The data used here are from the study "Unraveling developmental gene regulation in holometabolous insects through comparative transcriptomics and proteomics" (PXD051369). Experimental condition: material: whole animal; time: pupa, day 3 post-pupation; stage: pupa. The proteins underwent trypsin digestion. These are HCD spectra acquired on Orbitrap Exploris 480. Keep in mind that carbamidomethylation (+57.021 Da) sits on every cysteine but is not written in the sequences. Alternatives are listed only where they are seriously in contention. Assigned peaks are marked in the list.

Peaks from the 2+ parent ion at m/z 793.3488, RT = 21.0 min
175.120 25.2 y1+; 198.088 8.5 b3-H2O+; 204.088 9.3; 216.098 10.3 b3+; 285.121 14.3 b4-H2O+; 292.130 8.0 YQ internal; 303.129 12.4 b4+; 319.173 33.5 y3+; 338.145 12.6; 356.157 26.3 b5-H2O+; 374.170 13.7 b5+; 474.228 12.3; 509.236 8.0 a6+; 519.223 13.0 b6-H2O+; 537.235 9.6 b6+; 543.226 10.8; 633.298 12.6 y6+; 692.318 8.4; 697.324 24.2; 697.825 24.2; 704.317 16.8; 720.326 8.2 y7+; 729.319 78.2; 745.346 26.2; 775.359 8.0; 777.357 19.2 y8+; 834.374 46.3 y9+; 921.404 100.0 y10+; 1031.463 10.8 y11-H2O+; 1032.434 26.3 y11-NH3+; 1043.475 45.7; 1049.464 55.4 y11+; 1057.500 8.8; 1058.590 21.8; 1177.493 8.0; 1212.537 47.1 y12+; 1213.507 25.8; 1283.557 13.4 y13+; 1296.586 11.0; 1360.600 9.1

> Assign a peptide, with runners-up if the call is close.
TGGSAYQSGGSAQDGSR - almost certain, 99%

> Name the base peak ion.
m/z 921.404: y10+, the last 10 residues (SGGSAQDGSR), charge 1+.

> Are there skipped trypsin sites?
No, none.

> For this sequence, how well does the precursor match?
m/z calculated: 793.3455. Resulting error: +4.2 ppm.

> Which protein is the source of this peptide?
Integrin alpha-PS2 (A0A8R2QUN7), residues 1297 to 1313 (shared; other genes: 4).